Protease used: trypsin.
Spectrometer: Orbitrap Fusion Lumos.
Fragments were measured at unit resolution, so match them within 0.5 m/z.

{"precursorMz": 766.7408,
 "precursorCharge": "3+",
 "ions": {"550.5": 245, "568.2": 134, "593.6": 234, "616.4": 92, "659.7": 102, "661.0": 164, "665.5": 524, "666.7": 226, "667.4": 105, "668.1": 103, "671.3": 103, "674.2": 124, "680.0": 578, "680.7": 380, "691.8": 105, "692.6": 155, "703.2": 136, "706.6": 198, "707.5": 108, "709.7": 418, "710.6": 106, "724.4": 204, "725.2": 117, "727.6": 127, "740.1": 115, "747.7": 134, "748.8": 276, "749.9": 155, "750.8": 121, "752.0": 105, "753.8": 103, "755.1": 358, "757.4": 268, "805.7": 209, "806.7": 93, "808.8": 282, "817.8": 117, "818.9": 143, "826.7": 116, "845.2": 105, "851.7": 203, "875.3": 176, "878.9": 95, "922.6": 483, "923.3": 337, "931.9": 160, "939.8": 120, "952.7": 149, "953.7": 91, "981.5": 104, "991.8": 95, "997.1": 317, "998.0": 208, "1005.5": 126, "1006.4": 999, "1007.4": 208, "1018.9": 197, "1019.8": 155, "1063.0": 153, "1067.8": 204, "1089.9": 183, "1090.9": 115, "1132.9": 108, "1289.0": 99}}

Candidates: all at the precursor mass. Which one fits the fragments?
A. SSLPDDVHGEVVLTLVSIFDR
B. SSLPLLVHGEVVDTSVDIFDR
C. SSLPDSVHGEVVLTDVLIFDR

SSLPLLVHGEVVDTSVDIFDR, labeled B. Matched b and y ions by option: 9 for A, 16 for B and 9 for C.

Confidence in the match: very high, 98%
Fragment ions: y18^2 = 1006.4, y5 = 665.5, b18-18^2 = 922.6, y4 = 550.5, b6-18 = 593.6, y5 isotope = 666.7, y9 = 1067.8, y7 = 851.7, b17^2 = 875.3, b18^2 = 931.9, b7-18 = 692.6, y19^2 or b20^2 = 1063.0, y8 = 952.7, b19^2 = 1005.5, b13^2 = 674.2, b16^2 = 817.8, b11 = 1132.9, y8 isotope = 953.7